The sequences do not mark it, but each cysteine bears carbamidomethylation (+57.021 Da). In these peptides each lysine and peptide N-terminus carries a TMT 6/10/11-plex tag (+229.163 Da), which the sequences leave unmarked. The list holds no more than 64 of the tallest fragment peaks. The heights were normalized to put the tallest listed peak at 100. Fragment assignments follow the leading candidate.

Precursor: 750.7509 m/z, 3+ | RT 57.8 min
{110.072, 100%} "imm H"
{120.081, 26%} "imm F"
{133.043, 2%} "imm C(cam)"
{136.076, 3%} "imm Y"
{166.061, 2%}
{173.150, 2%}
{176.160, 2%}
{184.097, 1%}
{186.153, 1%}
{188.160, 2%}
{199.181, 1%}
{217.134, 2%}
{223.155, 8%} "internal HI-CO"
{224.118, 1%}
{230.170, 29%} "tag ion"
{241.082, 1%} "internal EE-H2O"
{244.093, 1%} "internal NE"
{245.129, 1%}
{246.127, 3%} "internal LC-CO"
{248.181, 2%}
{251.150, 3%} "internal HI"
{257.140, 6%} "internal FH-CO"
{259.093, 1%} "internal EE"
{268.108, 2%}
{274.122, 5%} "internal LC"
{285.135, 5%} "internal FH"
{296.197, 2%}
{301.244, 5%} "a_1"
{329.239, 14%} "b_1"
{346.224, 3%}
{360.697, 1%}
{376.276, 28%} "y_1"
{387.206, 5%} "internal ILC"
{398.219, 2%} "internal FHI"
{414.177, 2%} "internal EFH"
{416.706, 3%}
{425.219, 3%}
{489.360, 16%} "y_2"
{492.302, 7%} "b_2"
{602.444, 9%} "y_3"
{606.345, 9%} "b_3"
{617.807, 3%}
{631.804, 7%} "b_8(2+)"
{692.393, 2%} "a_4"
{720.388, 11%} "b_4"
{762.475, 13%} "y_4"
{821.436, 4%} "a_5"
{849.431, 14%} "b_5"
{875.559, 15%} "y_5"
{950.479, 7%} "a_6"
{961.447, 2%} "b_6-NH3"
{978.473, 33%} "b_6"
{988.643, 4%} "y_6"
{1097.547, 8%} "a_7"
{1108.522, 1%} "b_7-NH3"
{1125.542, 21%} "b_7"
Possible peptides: {"VYNNEEFHILCLLK": "secure, 99%"}
Mods: only the fixed ones | Elemental formula: C98[13C]8H166N22[15N]2O27S | Calculated monoisotopic mass: 2249.2284 Da | Bond coverage: 13 of 13 | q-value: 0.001 | Source protein: Hypoxanthine phosphoribosyltransferase (Q03925) | Taxon: Plasmodium falciparum | Order not shown by the fragments: none

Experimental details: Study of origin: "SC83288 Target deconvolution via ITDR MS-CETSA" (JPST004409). The biological source of the sample is Plasmodium falciparum. Conditions of this sample: run type: fraction series; material: live cells; treatment: SC83288 dose series and vehicle (DMSO); thermal challenge temperature: 37 °C; TMT channels: 10-point SC83288 concentration range and DMSO; fraction: 8. The digest was prepared with trypsin. MS2 spectra: HCD, acquired on Q Exactive.